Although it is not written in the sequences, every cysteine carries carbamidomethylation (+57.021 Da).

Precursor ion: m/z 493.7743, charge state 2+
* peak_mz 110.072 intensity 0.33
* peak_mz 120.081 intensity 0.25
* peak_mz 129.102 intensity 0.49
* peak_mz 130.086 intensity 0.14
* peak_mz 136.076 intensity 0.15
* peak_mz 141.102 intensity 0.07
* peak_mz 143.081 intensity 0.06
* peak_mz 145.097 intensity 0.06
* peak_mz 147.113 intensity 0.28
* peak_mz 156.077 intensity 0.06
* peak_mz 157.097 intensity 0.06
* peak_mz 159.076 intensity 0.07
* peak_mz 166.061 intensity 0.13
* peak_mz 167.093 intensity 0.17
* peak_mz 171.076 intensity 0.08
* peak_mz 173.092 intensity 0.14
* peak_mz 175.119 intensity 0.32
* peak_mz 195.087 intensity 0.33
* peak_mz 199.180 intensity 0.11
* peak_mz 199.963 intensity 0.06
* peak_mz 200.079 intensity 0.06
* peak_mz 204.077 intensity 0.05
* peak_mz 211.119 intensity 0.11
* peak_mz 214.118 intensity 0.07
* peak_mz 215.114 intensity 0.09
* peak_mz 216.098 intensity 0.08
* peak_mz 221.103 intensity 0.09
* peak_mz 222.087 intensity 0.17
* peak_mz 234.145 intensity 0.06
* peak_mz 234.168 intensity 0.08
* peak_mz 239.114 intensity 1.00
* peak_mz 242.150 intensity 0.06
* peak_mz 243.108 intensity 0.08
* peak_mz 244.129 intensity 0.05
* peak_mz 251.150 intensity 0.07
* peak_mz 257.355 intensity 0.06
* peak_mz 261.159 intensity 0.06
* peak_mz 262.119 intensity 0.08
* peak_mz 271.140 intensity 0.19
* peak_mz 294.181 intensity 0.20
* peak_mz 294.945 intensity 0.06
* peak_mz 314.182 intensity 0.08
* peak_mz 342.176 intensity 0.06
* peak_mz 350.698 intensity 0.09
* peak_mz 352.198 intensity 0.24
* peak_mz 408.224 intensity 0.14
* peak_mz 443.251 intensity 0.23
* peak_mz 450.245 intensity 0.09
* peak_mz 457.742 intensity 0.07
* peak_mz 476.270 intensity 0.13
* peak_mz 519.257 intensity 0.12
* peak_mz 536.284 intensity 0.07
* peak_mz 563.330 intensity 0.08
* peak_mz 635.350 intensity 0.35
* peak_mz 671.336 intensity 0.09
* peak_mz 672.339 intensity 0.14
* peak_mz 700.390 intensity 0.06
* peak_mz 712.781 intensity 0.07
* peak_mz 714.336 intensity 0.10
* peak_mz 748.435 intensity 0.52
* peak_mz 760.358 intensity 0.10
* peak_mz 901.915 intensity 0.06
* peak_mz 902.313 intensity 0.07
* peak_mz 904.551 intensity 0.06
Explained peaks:
239.11 → b2
748.44 → y6
129.10 → y1-H2O
635.35 → y5
110.07 → imm H
147.11 → y1
120.08 → imm F
352.20 → b3
443.25 → y7^2
294.18 → y2
408.22 → y3
130.09 → y1-NH3
519.26 → y4-NH3
211.12 → a2
215.11 → internal-QN-CO
221.10 → b2-H2O
262.12 → internal-NF
243.11 → internal-QN
251.15 → internal-HI
536.28 → y4
342.18 → internal-VQN
Proposed peptide: THIVQNFK
Match confidence: near certain, 99%
Calculated mass: 985.5345 Da; Precursor mass error: -0.5 ppm; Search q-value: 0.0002; Source protein: Translational repressor Pumilio/PUF3 and related RNA-binding proteins (Puf superfamily) (A0A0F7SWM9); Taxon: Phaffia rhodozyma

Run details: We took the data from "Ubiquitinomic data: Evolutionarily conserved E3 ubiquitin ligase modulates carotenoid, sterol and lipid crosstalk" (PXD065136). Source organism: Phaffia rhodozyma. Recorded for this sample: strain: CBS 6938; material: cells; time: 12 h culture; extract: K-ε-GG ubiquitin remnant peptide enrichment. Protease: trypsin. Measured on Q Exactive HF-X (HCD).